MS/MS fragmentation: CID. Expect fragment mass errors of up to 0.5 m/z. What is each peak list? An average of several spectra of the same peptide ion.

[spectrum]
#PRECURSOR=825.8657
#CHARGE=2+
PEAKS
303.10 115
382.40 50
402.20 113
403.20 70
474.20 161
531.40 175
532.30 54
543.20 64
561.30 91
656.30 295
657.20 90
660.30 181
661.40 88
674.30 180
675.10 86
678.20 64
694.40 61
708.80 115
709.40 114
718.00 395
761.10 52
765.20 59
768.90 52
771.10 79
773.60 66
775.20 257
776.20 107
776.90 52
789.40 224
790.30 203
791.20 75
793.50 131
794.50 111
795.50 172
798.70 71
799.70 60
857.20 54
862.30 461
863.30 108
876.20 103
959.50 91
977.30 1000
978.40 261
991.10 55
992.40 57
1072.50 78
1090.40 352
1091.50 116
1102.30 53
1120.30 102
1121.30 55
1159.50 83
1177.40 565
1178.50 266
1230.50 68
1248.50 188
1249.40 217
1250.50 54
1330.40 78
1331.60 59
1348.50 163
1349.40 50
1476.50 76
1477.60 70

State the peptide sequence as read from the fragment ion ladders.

Precursor m/z = 825.8657, charge = 2+, neutral mass = 1649.717 Da.

From the C-terminus, the y series, with water plus one proton (19.018) as its origin:
y2 303.10: +284.08 = a gap (could be F + H, or H + M(+15.99), or K/Q + R, in either order)
y3 402.20: +99.10 = V
y4 531.40: +129.20 = E
y5 660.30: +128.90 = E
y6 775.20: +114.90 = D
y7 862.30: +87.10 = S
y8 977.30: +115.00 = D
y9 1090.40: +113.10 = L/I
y10 1177.40: +87.00 = S
y11 1248.50: +71.10 = A
From the end of the y ladder to the whole peptide (MH+): 402.22 = residues not identified by this step

b ladder as read from the N-terminus, with a proton (1.007) as the base:
b? 474.20: +473.19 = residues not identified by this step
b? 561.30: +87.10 = S
b? 674.30: +113.00 = L/I
b? 789.40: +115.10 = D
b? 876.20: +86.80 = S
b? 1120.30: +244.10 = a gap (could be D + E, or F + P, or L/I + M, or M(+15.99) + P, in either order)
b? 1249.40: +129.10 = E
b? 1348.50: +99.10 = V
b? 1476.50: +128.00 = K/Q
Subtract the last b ion from the whole peptide (MH+, less water): 156.21 = R

Putting the steps together: [402.22 Da]ASLDSDEEV(K/Q)R. This is not a full sequence. L is written for L/I.

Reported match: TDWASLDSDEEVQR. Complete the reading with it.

402.22 = TDW (calculated 402.154)
Whole peptide: calculated 1649.717 Da, measured 1649.717.

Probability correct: 0.99
Fragment matches:
303.10 → y2
402.20 → y3
531.40 → y4
660.30 → y5
775.20 → y6
862.30 → y7
977.30 → y8
1090.40 → y9
1177.40 → y10
1248.50 → y11
718.00 → y12++
474.20 → b4
561.30 → b5
674.30 → b6
789.40 → b7
876.20 → b8
1120.30 → b10
1249.40 → b11
1348.50 → b12
1476.50 → b13
1072.50 → y9-H2O
1159.50 → y10-H2O
1230.50 → y11-H2O
708.80 → y12-H2O++
543.20 → b5-H2O
656.30 → b6-H2O
1102.30 → b10-H2O
1330.40 → b12-H2O
532.30 → y4 M+1
657.20 → b6-H2O M+1
661.40 → y5 M+1
776.20 → y6 M+1
863.30 → y7 M+1
978.40 → y8 M+1
1091.50 → y9 M+1
1121.30 → b10 M+1
1178.50 → y10 M+1
1250.50 → b11 M+1
1331.60 → b12-H2O M+1
1349.40 → b12 M+1
1477.60 → b13 M+1